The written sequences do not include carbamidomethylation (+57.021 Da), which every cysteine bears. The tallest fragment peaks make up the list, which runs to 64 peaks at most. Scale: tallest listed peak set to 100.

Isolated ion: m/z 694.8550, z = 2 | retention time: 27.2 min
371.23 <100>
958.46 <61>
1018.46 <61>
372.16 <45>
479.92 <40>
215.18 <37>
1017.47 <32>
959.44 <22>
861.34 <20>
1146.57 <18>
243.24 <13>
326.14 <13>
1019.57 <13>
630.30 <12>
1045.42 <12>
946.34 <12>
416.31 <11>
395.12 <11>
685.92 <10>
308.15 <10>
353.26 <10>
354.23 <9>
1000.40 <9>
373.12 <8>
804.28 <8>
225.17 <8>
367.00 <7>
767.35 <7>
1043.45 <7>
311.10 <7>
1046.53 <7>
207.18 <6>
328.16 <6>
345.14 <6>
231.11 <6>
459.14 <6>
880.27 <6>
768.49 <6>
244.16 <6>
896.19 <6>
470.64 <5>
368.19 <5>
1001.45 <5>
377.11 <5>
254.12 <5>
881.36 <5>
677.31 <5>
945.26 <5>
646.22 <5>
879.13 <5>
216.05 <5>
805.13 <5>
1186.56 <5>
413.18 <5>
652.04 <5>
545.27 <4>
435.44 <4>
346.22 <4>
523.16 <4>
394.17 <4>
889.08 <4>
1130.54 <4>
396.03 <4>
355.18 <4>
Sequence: EITSPGGTTEAGLR, 99%
Molecular formula: C57H97N17O23
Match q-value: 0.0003
From protein: Pyrroline-5-carboxylate reductase 2 (proI, P54552)
Measured neutral mass: 1387.695 Da
Residues whose order the peaks leave open: G7-T8, G12-R14
Ion assignments: 215.18 = a2 | 225.17 = b2-H2O | 243.24 = b2 | 326.14 = b3-H2O | 328.16 = y3-NH3 | 345.14 = y3 | 413.18 = b4-H2O | 416.31 = y4 | 479.92 = y10^2+ | 545.27 = y5 | 630.30 = y13^2+ | 646.22 = y6 | 685.92 = prec-H2O^2+ | 804.28 = y8 | 805.13 = y8 isotope | 861.34 = y9 | 958.46 = y10 | 959.44 = y10 isotope | 1045.42 = y11 | 1046.53 = y11 isotope | 1146.57 = y12 | 1186.56 = a13

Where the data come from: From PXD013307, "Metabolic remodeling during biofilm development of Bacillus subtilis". The analysed material came from Bacillus subtilis subsp. subtilis NCIB 3610 = ATCC 6051 = DSM 10. The sample: strain: NCIB 3610; material: pellicle biofilm cells; time: 32 h. Proteolysis was carried out with trypsin. Fragmentation: HCD. Fragment masses are of low resolution, good to about 0.5 m/z.